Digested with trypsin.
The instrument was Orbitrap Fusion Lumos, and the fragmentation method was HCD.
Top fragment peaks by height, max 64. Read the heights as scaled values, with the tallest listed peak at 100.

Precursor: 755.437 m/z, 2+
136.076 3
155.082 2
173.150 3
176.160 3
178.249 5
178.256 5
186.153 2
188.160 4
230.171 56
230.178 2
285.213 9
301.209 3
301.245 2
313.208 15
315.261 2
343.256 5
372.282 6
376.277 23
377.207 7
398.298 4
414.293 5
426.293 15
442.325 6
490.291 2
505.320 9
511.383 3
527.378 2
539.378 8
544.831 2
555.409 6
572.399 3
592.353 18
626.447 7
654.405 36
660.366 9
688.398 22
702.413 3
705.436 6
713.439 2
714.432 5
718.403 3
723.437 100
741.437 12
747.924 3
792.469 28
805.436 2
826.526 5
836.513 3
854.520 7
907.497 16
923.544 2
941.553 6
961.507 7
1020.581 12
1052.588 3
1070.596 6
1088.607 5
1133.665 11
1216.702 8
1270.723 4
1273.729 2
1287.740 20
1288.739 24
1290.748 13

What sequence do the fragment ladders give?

The neutral mass of the precursor (m/z 755.437, 2+) is 1508.859 Da.

y series, C-terminal residue first, counted from water plus a proton (19.018):
y1 376.277: +357.259 = K(+229.16)
y2 505.320: +129.043 = E
y3 592.353: +87.033 = S
y4 705.436: +113.083 = L/I
y5 792.469: +87.033 = S
y6 907.497: +115.028 = D
y7 1020.581: +113.084 = L/I
y8 1133.665: +113.084 = L/I
Remainder from the last y ion to MH+: 376.20 = M(+15.99) with the terminal +229.16

b ladder, starting at 1.007 for a proton, read from the N-terminus:
b1 377.207: +376.200 = M(+15.99) with the terminal +229.16
b2 490.291: +113.084 = L/I
b4 718.403: +228.112 = a gap that may be D + L/I, or E + V, or M + P (this step gives no order)
b5 805.436: +87.033 = S

Match = (tmt)-M(ox)LLDSLSEK(tmt), mass (calc.) = 1508.853 Da. Caveat: nothing in these steps tells L from I.

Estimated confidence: 99%
Peak identities: 230.171 = whole tag | 376.277 = y1 | 377.207 = b1 | 426.293 = b2-CH4SO | 490.291 = b2 | 505.320 = y2 | 539.378 = b3-CH4SO | 592.353 = y3 | 654.405 = b4-CH4SO | 705.436 = y4 | 718.403 = b4 | 723.437 = precursor-CH4SO(2+) | 741.437 = b5-CH4SO | 792.469 = y5 | 805.436 = b5 | 854.520 = b6-CH4SO | 907.497 = y6 | 941.553 = b7-CH4SO | 1020.581 = y7 | 1070.596 = b8-CH4SO | 1133.665 = y8